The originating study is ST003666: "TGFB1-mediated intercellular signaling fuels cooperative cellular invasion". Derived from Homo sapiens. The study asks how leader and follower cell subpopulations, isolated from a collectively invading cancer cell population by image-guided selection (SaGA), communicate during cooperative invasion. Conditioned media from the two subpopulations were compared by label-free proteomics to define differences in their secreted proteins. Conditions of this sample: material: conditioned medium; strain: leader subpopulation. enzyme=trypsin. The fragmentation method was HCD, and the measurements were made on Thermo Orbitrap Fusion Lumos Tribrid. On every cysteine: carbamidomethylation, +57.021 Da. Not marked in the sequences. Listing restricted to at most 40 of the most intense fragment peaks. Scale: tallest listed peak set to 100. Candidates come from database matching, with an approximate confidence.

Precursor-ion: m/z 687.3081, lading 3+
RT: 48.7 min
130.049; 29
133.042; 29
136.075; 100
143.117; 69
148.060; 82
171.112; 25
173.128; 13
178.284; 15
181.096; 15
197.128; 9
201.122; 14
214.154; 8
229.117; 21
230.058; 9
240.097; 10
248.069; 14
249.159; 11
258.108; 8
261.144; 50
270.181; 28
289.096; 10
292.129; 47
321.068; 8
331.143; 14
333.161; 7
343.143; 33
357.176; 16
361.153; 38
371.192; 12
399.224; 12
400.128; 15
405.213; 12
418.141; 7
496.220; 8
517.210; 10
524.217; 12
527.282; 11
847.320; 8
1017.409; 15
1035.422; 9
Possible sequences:
* GIVEQCCTSICSLYQLE: 0.90
Mods: only the fixed ones
Elemental formula: C85H138N22O31S3
Share of listed intensity explained: 89%
Source protein: Insulin (INS, P01308)
Peptide ends: one end was not made by the enzyme
Order not fixed by the main ion series: G1-I2, C6-S9, I10-Q15
Matched peaks:
y1 148.060
y2 261.144
b2 171.112
b3 270.181
b4 399.224
b5 527.282
b9 1035.422
y1-H2O 130.049
y3-H2O 371.192
b9-H2O 1017.409
a2 143.117
internal-SI-CO 173.128
internal-SI 201.122
internal-VE 229.117
internal-CS-H2O 230.058
internal-EQ-H2O 240.097
internal-CS 248.069
internal-EQ 258.108
internal-QC 289.096
internal-YQ 292.129
internal-CC 321.068
internal-SIC-H2O 343.143
internal-VEQ 357.176
internal-SIC 361.153
internal-EQC-H2O 400.128
internal-LYQ 405.213
internal-EQC 418.141
internal-VEQC 517.210
internal-CSLY 524.217
immonium C(cam) 133.042
immonium Y 136.075